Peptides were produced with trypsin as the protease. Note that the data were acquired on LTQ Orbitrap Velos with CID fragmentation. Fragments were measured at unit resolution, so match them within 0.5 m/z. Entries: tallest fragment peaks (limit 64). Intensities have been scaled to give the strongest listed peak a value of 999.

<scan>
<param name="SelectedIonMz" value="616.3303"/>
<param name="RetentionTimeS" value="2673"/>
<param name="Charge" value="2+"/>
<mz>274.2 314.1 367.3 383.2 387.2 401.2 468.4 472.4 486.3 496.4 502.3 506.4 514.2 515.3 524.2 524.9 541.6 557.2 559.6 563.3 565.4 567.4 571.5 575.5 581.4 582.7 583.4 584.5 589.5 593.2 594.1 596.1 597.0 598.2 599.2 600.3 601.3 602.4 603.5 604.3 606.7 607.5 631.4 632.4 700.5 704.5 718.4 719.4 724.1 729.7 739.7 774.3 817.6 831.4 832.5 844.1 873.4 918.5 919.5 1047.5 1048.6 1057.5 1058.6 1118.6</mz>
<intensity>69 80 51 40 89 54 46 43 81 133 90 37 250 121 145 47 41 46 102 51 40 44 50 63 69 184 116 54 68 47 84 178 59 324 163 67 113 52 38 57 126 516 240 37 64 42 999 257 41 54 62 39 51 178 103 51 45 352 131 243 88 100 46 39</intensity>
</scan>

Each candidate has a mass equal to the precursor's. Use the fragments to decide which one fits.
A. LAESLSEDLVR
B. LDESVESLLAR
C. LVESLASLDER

Candidate A.

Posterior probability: 99%
Annotation:
274.2 y2
314.1 b3
383.2 b4-H2O
387.2 y3
401.2 b4
486.3 a5
502.3 y4
514.2 b5
524.2 y9++
601.3 b6
602.4 b6 M+1
607.5 parent-H2O++
631.4 y5
632.4 y5 M+1
718.4 y6
719.4 y6 M+1
831.4 y7
832.5 y7 M+1
918.5 y8
919.5 y8 M+1
1047.5 y9
1048.6 y9 M+1
1057.5 b10
1058.6 b10 M+1
1118.6 y10